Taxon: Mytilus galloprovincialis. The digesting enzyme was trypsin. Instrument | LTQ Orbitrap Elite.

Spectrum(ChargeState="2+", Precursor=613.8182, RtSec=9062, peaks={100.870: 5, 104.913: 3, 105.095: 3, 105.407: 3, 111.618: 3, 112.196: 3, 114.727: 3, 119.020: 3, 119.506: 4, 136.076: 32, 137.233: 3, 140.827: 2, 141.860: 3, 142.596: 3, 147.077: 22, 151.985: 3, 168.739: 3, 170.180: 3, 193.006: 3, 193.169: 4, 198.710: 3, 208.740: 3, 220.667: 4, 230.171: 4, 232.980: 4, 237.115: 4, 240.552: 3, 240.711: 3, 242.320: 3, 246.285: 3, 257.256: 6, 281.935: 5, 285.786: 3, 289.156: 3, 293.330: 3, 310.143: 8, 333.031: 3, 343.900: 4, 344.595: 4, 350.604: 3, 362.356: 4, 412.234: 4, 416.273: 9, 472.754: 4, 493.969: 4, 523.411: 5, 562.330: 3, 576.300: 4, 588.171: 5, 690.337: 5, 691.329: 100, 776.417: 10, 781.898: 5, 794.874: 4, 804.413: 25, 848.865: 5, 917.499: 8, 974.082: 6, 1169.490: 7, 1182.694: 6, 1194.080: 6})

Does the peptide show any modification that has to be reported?
Yes. Modification list: a TMT 6/10/11-plex tag on the N-terminus and carbamidomethylation on C3.

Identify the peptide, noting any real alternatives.
1) [TMT6plex]-SVC[Carbamidomethyl]DILYQ (0.98)

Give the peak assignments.
  136.076 Y immonium
  147.077 y1
  230.171 tag ion
  310.143 y2
  416.273 b2
  576.300 b3
  691.329 b4
  776.417 a5
  804.413 b5
  917.499 b6

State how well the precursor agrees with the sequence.
Expected m/z 613.8181; deviation +0.2 ppm.